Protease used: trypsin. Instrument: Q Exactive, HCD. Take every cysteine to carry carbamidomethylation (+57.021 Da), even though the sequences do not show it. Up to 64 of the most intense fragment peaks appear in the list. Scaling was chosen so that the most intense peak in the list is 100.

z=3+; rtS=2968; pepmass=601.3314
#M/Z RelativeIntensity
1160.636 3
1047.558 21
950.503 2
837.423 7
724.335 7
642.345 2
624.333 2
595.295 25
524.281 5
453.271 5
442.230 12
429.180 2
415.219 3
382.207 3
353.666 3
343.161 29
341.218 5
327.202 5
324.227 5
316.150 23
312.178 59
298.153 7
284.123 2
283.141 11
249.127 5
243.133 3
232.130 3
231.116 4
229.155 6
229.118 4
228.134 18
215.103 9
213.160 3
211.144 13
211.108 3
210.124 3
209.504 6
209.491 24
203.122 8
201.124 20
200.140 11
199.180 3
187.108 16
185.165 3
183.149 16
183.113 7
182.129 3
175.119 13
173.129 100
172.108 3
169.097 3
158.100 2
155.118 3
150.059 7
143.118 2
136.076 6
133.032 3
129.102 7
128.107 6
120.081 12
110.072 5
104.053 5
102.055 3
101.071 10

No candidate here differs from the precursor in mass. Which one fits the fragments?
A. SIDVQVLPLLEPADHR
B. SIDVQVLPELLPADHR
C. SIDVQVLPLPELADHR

Answer: A (SIDVQVLPLLEPADHR). In terms of matched b and y ions, the counts are 14 for A, 12 for B and 11 for C.

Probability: 99%
Fragment annotation: 101.071 -> immonium Q | 102.055 -> immonium E | 110.072 -> immonium H | 169.097 -> int(PA) | 173.129 -> a2 | 175.119 -> y1 | 183.113 -> b2-H2O | 183.149 -> int(LP-CO) | 185.165 -> int(VL-CO) | 187.108 -> int(DV-CO) | 200.140 -> int(VQ-CO) | 201.124 -> b2 | 211.144 -> int(LP) | 213.160 -> int(VL) | 215.103 -> int(DV) | 228.134 -> int(VQ) | 229.118 -> int(ID) | 243.133 -> int(LE) | 284.123 -> int(PAD) | 298.153 -> y5^2+ | 312.178 -> y2 | 316.150 -> b3 | 324.227 -> int(LPL) | 327.202 -> int(VQV) | 341.218 -> int(QVL) | 343.161 -> int(DVQ) | 353.666 -> y6-H2O^2+ | 415.219 -> b4 | 442.230 -> int(DVQV) | 453.271 -> int(PLLE) | 524.281 -> y9^2+ | 595.295 -> y5 | 624.333 -> b6-H2O | 642.345 -> b6 | 724.335 -> y6 | 837.423 -> y7 | 950.503 -> y8 | 1047.558 -> y9 | 1160.636 -> y10